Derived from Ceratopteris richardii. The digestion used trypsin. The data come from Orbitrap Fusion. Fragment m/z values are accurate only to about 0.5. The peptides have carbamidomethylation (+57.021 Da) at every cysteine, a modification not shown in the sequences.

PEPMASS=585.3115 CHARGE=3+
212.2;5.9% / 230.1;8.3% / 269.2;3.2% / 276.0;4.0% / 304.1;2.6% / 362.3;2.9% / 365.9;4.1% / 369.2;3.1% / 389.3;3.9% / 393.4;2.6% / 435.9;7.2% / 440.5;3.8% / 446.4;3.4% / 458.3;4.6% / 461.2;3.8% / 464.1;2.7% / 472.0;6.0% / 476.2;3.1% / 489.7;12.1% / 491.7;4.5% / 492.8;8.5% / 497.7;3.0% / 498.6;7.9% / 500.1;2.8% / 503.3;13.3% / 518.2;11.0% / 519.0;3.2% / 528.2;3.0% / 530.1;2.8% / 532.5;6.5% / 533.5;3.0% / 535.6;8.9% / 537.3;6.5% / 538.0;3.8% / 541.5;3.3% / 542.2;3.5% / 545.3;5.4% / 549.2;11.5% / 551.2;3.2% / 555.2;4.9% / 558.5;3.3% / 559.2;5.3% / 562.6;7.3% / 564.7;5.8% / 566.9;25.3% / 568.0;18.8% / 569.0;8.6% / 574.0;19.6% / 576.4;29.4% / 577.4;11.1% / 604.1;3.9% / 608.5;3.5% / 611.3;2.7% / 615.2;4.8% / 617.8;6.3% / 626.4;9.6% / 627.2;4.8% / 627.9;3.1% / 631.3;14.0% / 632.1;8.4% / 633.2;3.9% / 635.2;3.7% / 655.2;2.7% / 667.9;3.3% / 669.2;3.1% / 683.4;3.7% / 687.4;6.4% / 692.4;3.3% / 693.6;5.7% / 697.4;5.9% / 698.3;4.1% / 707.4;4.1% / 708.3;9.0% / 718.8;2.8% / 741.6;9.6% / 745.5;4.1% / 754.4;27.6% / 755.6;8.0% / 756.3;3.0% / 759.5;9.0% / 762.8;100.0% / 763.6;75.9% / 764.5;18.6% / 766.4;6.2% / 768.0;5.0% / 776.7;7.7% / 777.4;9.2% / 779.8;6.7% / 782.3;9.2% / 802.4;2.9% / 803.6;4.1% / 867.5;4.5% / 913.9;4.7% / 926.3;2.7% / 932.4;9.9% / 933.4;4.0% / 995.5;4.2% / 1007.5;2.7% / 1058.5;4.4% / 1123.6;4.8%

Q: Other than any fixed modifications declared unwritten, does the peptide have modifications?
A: No, none.

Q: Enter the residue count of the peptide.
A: 15 residues in total.

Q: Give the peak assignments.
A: y3 at 389.3, y4 at 503.3, y5 at 631.3, y6 at 759.5, y13 2+ at 762.8, b2 at 230.1, b5 at 537.3, b8 at 867.5, b9 at 995.5, b10 at 1123.6, b11 2+ at 626.4, y6-H2O at 741.6

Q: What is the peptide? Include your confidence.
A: {"TKPPLSNEQQQNLTR": "99%"}

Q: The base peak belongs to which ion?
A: The m/z 762.8 peak is y13 2+, meaning the last 13 residues (PPLSNEQQQNLTR), charge 2+.

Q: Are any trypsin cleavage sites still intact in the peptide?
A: Count: 0.